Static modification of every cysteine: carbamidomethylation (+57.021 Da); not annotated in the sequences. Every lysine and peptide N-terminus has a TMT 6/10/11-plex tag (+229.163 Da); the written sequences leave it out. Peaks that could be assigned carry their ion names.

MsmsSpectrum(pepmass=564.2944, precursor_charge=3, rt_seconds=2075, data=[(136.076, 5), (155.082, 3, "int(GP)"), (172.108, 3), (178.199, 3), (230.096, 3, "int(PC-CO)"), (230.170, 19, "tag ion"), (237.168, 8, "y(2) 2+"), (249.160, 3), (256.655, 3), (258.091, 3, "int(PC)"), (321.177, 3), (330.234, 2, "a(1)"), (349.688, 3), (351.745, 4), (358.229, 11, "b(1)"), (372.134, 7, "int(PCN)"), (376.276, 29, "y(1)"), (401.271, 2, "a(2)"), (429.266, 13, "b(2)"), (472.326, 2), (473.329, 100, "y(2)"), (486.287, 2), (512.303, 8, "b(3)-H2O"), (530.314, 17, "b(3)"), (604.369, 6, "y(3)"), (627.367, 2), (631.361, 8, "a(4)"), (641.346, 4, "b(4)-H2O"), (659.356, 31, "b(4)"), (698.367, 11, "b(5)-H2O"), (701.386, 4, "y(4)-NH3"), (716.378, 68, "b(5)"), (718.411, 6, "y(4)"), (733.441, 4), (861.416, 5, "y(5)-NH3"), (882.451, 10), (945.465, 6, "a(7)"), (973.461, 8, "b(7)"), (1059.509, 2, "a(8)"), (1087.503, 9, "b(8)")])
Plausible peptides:
1. QATEGPCNMPK | 99%
Molecular formula: C65[13C]8H121N17[15N]2O22S2
Calculated mass: 1689.8584 Da
Cleavages seen: 9 of 10
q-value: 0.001
Observed mass: 1689.861 Da

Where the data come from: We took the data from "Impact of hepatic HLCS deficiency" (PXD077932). The analysed material came from Mus musculus. Sample conditions: run type: fraction series; material: liver; genotype: Hlcs floxed; time: 24 h fasted; tmt mix: eGFP-injected control and iCre-injected Hlcs liver knockout; fraction: 15. Digestion enzyme: trypsin. MS instrument: Orbitrap Fusion Lumos | fragmentation: HCD.